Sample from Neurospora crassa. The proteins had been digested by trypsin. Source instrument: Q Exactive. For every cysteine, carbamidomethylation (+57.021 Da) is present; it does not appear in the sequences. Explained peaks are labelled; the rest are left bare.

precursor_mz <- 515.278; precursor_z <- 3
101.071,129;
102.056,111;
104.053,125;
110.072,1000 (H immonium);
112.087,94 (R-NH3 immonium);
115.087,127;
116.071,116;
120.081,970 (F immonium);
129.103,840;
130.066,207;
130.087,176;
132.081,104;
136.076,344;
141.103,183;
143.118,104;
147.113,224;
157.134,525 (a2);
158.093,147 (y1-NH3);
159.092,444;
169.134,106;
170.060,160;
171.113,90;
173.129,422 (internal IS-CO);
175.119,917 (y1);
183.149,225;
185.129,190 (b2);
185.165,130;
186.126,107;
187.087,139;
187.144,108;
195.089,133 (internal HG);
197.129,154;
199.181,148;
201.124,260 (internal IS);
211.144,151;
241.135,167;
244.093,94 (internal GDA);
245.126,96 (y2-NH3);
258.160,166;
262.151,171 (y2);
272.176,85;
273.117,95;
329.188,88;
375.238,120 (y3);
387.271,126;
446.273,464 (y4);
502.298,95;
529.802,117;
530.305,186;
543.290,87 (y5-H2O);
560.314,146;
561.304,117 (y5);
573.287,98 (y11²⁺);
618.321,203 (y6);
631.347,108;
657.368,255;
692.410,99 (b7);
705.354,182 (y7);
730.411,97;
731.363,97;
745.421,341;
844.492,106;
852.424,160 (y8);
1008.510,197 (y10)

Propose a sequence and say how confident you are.
ALLTHGVFSGDAISR
Match probability: 99%
Runners-up: n/a